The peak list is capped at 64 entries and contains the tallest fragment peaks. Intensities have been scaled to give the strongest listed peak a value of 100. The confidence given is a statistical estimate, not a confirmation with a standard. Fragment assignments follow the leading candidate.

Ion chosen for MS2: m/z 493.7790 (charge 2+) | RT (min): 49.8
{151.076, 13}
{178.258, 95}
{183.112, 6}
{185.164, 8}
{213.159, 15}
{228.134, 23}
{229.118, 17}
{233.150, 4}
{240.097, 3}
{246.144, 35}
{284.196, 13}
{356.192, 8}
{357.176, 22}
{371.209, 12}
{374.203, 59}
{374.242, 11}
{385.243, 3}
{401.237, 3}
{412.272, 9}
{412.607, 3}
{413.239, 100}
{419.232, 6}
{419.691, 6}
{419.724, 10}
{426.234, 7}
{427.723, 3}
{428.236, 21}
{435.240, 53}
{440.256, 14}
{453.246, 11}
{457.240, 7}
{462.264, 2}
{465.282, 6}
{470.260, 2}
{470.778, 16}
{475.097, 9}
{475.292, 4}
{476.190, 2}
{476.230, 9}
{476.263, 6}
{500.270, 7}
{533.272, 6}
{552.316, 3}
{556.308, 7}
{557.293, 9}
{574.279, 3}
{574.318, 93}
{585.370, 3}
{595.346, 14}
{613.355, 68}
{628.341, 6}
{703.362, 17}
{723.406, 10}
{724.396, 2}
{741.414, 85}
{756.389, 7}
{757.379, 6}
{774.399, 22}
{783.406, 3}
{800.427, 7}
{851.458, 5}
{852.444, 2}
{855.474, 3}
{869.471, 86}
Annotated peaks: 246.14 (y2), 374.20 (y3), 574.32 (y5), 703.36 (y6), 774.40 (y7), 213.16 (b2), 284.20 (b3), 413.24 (b4), 500.27 (b5), 613.36 (b6), 741.41 (b7), 869.47 (b8), 228.13 (y2-H2O), 229.12 (y2-NH3), 356.19 (y3-H2O), 357.18 (y3-NH3), 470.26 (y4-NH3), 556.31 (y5-H2O), 557.29 (y5-NH3), 756.39 (y7-H2O), 757.38 (y7-NH3), 595.35 (b6-H2O), 723.41 (b7-H2O), 851.46 (b8-H2O), 852.44 (b8-NH3), 185.16 (a2), 385.24 (a4), 457.24 (int(SLQQ))
Interpretation: IVAESLQQV
Confidence in the match: very strong
Chemical formula: C43H75N11O15
Intensity explained: 67%
Bonds covered: 7 of 8
Protein match: Signal transducer and activator of transcription 1-alpha/beta (STAT1, P42224)
Residues: 265-273
Precursor neutral mass: 985.543 Da
Order taken from the database: I1-V2

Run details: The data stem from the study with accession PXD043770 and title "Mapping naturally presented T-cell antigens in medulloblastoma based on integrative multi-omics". The sample was obtained from Homo sapiens. No protease was used to prepare these peptides. Fragmentation was carried out by CID, with Orbitrap Fusion Lumos as the instrument.